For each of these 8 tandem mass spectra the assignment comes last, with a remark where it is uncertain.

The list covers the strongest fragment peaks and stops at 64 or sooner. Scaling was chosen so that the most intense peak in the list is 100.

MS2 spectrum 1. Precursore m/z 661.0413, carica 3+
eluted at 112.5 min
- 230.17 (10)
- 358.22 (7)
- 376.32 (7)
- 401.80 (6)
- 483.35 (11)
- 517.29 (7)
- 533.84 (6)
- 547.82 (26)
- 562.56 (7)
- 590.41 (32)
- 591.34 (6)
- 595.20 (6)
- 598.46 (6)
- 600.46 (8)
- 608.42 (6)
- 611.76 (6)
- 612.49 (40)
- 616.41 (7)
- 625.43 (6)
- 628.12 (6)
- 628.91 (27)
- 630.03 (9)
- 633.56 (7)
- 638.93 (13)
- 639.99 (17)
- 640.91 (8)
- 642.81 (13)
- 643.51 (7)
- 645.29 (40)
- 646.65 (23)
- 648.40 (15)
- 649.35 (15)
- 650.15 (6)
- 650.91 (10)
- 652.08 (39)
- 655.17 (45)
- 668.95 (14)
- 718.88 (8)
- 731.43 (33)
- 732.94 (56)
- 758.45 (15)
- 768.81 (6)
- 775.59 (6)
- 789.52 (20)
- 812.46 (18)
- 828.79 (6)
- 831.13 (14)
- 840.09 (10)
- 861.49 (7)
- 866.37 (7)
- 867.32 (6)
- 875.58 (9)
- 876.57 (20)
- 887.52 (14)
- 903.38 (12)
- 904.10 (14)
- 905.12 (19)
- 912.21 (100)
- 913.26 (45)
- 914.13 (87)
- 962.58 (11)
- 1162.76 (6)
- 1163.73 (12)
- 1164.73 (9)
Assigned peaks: b8 2+ = 732.94 | precursor-H2O 3+ = 655.17 | b6 2+ = 612.49 | y6 = 645.29 | y10 2+ = 590.41 | b5 2+ = 547.82 | b9 2+ = 789.52 | y12 2+ = 812.46 | y7 = 758.45 | b10-H2O 2+ = 831.13 | b7 2+ = 668.95 | y8 = 887.52 | b12 2+ = 904.10 | b4 2+ = 483.35 | b10 2+ = 840.09 | b11 2+ = 875.58 | b1 = 358.22 | y5 = 517.29 | y11 2+ = 768.81 | b3 2+ = 401.80
First choice: [TMT6plex]-QSK[TMT6plex]YEELQITAGR [very strong]
PTMs: a TMT 6/10/11-plex tag on the N-terminus and a TMT 6/10/11-plex tag on K3
Bond coverage: 12 of 12
Precursor neutral mass: 1980.102 Da

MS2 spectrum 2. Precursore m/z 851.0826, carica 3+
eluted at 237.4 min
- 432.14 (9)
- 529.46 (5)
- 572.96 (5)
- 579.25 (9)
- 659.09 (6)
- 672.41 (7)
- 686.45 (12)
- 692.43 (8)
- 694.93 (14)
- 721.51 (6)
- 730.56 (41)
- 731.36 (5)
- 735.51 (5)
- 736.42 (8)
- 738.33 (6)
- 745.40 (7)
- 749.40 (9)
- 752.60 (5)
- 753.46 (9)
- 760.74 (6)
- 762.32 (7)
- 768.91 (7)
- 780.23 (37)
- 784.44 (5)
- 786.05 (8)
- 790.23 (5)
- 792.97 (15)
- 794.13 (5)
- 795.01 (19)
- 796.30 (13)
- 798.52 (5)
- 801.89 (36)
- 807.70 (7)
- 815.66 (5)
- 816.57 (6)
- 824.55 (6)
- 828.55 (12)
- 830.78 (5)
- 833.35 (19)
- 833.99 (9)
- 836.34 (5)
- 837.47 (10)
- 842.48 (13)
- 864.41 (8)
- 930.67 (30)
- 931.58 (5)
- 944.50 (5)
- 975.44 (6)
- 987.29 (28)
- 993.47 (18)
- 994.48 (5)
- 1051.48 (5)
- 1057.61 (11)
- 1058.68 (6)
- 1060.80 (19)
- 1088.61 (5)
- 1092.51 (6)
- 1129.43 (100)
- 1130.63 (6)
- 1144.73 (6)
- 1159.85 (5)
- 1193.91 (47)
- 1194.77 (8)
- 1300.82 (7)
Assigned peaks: b19 2+ = 1129.43 | b20 2+ = 1193.91 | b12 2+ = 730.56 | b13 2+ = 780.23 | b16 2+ = 930.67 | b17 2+ = 987.29 | b18 2+ = 1060.80 | y8 = 993.47 | b11 2+ = 694.93 | b8 = 1057.61 | y4 = 579.25 | y6 = 749.40 | y3 = 432.14 | y7 = 864.41 | y5 = 692.43 | b4 = 672.41 | y9 = 1092.51 | y8-H2O = 975.44 | b8 isotope = 1058.68 | b9 = 1144.73 | b6 = 816.57 | b7 = 944.50 | y8 isotope = 994.48 | b6-H2O = 798.52
First choice: [TMT6plex]-ISELGSQLSDEAVEDGLFHEF [very strong]
PTMs: a TMT 6/10/11-plex tag on the N-terminus
Bond coverage: 15 of 20
Precursor neutral mass: 2550.226 Da

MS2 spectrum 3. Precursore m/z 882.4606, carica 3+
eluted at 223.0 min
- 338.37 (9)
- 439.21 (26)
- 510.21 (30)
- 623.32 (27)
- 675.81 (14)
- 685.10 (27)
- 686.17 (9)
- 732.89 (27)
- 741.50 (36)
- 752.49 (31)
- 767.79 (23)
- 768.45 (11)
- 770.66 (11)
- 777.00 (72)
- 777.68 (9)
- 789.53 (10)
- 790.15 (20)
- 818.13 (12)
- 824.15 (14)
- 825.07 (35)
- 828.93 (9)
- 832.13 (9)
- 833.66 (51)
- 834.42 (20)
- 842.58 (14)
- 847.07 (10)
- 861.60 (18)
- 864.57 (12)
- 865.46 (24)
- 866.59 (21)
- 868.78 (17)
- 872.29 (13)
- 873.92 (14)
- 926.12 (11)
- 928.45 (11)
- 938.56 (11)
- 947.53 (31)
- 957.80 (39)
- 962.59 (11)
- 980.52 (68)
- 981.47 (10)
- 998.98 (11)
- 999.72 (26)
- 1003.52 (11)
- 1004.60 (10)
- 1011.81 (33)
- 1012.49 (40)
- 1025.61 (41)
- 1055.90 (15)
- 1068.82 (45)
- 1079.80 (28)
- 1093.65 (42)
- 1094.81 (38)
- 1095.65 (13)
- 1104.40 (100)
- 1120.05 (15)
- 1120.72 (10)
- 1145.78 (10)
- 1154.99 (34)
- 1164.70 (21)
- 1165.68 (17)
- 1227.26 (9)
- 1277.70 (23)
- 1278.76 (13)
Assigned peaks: b17 2+ = 1104.40 | b11 2+ = 777.00 | y8 = 980.52 | b12 2+ = 833.66 | b16 2+ = 1068.82 | y9 = 1093.65 | b15 2+ = 1012.49 | b10 2+ = 741.50 | b18 2+ = 1154.99 | y6 = 752.49 | b14 2+ = 947.53 | y4 = 510.21 | b9 2+ = 685.10 | y5 = 623.32 | y3 = 439.21 | y7 = 865.46 | y11 = 1277.70 | y10 = 1164.70 | y13 2+ = 868.78 | y10 isotope = 1165.68 | y16 2+ = 1055.90 | y17 2+ = 1120.05 | y11 isotope = 1278.76 | y12 2+ = 818.13 | b14-H2O 2+ = 938.56 | y15 2+ = 998.98 | b18-H2O 2+ = 1145.78 | y8 isotope = 981.47 | b19-H2O 2+ = 1227.26
First choice: DYQELM[Oxidation]NTK[TMT6plex]LALDLEIATYR [very strong]
PTMs: oxidation on M6 and a TMT 6/10/11-plex tag on K9
Bond coverage: 15 of 19
Precursor neutral mass: 2644.360 Da

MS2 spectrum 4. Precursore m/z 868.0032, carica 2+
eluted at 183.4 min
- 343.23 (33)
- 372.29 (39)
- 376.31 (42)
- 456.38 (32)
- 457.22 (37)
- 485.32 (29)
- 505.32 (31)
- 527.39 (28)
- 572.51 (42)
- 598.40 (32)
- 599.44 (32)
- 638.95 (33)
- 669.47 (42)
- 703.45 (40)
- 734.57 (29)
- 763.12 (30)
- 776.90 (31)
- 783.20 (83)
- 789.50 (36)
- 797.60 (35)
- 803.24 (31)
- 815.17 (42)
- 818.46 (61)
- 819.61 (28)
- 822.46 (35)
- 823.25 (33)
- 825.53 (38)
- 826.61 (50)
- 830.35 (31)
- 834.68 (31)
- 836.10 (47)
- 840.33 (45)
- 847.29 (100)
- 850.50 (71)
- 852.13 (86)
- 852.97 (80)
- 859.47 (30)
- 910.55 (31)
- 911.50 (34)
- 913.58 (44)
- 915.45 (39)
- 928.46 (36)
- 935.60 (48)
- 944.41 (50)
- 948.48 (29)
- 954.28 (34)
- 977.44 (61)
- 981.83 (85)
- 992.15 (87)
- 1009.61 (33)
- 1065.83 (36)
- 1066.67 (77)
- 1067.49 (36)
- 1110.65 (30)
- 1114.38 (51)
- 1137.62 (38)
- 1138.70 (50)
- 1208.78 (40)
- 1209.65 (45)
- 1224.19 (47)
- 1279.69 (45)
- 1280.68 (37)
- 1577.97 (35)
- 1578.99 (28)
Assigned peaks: y7 = 1066.67 | y10 = 1279.69 | b5 = 669.47 | y1 = 376.31 | y9 = 1208.78 | y8 = 1137.62 | b7 = 825.53 | y10 isotope = 1280.68 | y7 isotope = 1067.49 | y6 = 1009.61 | b1 = 343.23 | b2 = 456.38 | b4 = 598.40 | y5 = 910.55 | y2 = 505.32 | b3 = 527.39
First choice: [TMT6plex]-LLAAAGVEFEEK[TMT6plex] [very strong]
PTMs: a TMT 6/10/11-plex tag on the N-terminus and a TMT 6/10/11-plex tag on K12
Bond coverage: 9 of 11
Precursor neutral mass: 1733.992 Da

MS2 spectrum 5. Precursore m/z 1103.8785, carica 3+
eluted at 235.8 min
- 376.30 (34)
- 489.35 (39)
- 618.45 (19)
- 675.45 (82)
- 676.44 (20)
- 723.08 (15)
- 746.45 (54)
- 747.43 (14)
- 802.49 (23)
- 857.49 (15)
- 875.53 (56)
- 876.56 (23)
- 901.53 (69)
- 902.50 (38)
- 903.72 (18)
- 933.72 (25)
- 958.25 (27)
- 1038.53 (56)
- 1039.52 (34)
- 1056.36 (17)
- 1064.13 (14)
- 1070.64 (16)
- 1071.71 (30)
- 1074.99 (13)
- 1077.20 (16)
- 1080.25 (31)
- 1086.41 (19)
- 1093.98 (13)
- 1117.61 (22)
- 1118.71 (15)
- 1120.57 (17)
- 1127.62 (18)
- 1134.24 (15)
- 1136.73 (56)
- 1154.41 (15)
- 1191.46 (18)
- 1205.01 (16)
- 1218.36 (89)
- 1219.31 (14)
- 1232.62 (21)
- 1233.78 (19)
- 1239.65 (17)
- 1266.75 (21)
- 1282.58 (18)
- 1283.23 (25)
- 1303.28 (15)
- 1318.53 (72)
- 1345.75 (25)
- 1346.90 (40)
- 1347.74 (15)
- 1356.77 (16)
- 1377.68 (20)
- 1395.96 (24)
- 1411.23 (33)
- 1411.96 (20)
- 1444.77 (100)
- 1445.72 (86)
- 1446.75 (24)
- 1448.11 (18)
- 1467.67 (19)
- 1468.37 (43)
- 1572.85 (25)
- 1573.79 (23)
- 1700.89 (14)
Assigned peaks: b11 = 1444.77 | b19 2+ = 1218.36 | b11 isotope = 1445.72 | y4 = 675.45 | b21 2+ = 1318.53 | b6 = 901.53 | b18 2+ = 1136.73 | y7 = 1038.53 | y6 = 875.53 | y5 = 746.45 | b22 2+ = 1346.90 | y2 = 489.35 | b6 isotope = 902.50 | y1 = 376.30 | y7 isotope = 1039.52 | b23 2+ = 1411.23 | b17 2+ = 1080.25 | b12 = 1572.85 | y14 2+ = 933.72 | b10 = 1345.75 | b5 = 802.49 | b12 isotope = 1573.79 | y6 isotope = 876.56 | b8 = 1117.61 | b9 = 1232.62 | y9 = 1266.75 | y10-NH3 = 1377.68 | y4 isotope = 676.44 | y3 = 618.45 | b9 isotope = 1233.78 | b24 2+ = 1467.67 | b20 2+ = 1282.58 | b18-H2O 2+ = 1127.62 | y19 2+ = 1205.01 | b11 2+ = 723.08 | y6-H2O = 857.49 | b8 isotope = 1118.71 | y5 isotope = 747.43
First choice: [TMT6plex]-ENDDVVSEDLVQQ[Deamidated]DVQDLYEAGELK[TMT6plex] [very weak]; [TMT6plex]-ENDDVVSEDLVQQDVQ[Deamidated]DLYEAGELK[TMT6plex] [very weak]; [TMT6plex]-ENDDVVSEDLVQ[Deamidated]QDVQDLYEAGELK[TMT6plex] [very weak]
Precursor neutral mass: 3308.614 Da

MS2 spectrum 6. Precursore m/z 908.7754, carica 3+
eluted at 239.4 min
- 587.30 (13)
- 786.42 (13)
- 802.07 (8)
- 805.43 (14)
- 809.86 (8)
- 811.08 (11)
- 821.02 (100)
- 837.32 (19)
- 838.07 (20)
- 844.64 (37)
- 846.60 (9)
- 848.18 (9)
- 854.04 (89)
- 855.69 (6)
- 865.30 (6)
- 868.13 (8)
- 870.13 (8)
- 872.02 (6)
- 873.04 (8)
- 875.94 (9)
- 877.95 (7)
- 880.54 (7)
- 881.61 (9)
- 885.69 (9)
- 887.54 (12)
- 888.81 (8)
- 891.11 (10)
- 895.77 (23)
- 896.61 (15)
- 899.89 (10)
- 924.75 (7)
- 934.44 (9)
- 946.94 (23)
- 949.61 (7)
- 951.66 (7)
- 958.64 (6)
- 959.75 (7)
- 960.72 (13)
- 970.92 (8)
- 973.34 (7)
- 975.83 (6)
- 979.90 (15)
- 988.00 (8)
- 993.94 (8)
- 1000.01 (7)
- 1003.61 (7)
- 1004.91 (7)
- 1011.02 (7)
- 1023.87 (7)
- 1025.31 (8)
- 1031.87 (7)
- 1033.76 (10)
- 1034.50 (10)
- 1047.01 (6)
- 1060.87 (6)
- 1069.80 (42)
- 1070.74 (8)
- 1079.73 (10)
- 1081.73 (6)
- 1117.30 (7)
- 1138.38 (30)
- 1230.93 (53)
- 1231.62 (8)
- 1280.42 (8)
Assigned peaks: b21 2+ = 1230.93 | b18 2+ = 1069.80 | b19 2+ = 1138.38 | y7 = 805.43 | b16 2+ = 960.72 | y5 = 587.30 | b5 = 786.42 | b13 2+ = 811.08 | b17 2+ = 1034.50 | b14 2+ = 846.60 | y8 = 934.44 | b22 2+ = 1280.42
First choice: [TMT6plex]-SPC[Carbamidomethyl]IVFADADLDSAVEFAHQGVF [strong]
PTMs: a TMT 6/10/11-plex tag on the N-terminus and carbamidomethylation on C3
Bond coverage: 10 of 22
Precursor neutral mass: 2723.304 Da

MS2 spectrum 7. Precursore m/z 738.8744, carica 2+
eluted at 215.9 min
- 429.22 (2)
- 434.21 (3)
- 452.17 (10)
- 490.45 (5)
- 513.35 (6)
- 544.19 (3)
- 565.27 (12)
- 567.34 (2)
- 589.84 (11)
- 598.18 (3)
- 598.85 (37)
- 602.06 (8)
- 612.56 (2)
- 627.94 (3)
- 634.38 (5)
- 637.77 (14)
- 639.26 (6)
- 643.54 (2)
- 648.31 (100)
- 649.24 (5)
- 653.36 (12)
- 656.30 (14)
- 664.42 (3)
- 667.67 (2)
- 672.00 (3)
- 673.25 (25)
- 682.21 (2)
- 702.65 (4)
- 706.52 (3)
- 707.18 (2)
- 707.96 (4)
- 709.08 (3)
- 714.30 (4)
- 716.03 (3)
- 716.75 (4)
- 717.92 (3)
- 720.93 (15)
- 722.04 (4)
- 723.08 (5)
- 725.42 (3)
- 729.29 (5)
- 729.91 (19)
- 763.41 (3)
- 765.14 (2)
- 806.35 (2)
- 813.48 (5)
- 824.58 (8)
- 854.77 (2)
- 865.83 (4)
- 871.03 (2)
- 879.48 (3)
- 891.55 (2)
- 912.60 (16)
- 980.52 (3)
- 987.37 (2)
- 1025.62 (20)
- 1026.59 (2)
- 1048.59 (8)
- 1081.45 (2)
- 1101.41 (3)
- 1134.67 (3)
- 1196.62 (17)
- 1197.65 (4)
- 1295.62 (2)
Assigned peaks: precursor-H2O 2+ = 729.91 | b8 = 1196.62 | b3 = 653.36 | y7 = 824.58 | b2 = 490.45 | b8 isotope = 1197.65 | b5 = 879.48 | b6 = 980.52 | y5 = 598.18 | y9 = 1134.67 | b9 = 1295.62 | y8 = 987.37 | y7-H2O = 806.35
First choice: [TMT6plex]-IFYPETTDVY [strong]
PTMs: a TMT 6/10/11-plex tag on the N-terminus
Bond coverage: 7 of 9
Precursor neutral mass: 1475.734 Da

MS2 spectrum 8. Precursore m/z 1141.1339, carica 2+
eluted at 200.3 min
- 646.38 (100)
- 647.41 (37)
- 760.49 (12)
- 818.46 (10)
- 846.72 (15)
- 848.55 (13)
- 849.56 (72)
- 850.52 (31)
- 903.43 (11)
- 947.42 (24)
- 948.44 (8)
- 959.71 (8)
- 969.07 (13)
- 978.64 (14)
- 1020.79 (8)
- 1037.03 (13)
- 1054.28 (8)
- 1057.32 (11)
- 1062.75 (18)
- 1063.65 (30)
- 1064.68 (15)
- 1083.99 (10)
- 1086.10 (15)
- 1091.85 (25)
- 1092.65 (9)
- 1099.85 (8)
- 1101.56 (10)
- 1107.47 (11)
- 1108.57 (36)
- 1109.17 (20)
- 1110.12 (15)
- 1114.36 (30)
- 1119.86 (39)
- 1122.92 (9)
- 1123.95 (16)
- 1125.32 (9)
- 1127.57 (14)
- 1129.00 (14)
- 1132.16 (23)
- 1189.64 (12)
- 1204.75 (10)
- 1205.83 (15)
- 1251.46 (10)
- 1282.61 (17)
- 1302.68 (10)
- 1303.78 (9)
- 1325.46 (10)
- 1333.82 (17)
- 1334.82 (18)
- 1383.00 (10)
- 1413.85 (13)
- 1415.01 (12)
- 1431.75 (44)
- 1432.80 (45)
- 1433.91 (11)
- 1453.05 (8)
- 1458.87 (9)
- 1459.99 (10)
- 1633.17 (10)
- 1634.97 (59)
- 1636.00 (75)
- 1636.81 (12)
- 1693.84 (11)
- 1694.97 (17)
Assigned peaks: y6 = 646.38 | b3 = 849.56 | b10 = 1634.97 | b8 = 1432.80 | y13 = 1431.75 | y6 isotope = 647.41 | b3 isotope = 850.52 | a5 = 1063.65 | y9 = 947.42 | b7 = 1333.82 | b4 = 978.64 | y8 = 848.55 | y11 = 1189.64 | b8 isotope = 1433.91 | y15 = 1693.84 | b6 = 1204.75 | y12 = 1302.68 | y12 isotope = 1303.78 | y9 isotope = 948.44
First choice: [TMT6plex]-K[TMT6plex]FDEILEVSDGIMVAR via the M+1 peak [very strong]
PTMs: a TMT 6/10/11-plex tag on the N-terminus and a TMT 6/10/11-plex tag on K1
Bond coverage: 8 of 15
Precursor neutral mass: 2280.253 Da (M+1 peak)

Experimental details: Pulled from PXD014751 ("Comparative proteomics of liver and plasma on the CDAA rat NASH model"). The sample was taken from Rattus norvegicus. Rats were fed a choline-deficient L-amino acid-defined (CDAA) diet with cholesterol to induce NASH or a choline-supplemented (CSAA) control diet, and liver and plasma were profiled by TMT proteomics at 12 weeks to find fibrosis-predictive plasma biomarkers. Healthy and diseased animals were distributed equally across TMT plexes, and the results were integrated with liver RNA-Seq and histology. Experimental condition: strain: Han Wistar (RjHan:WI); time: 12 weeks on diet; diet: CDAA and CSAA animals mixed in one TMT plex. Digestion: trypsin. Instrument: Orbitrap Fusion Lumos (fragmentation by CID). The fragment scans are low resolution (about ±0.5 m/z).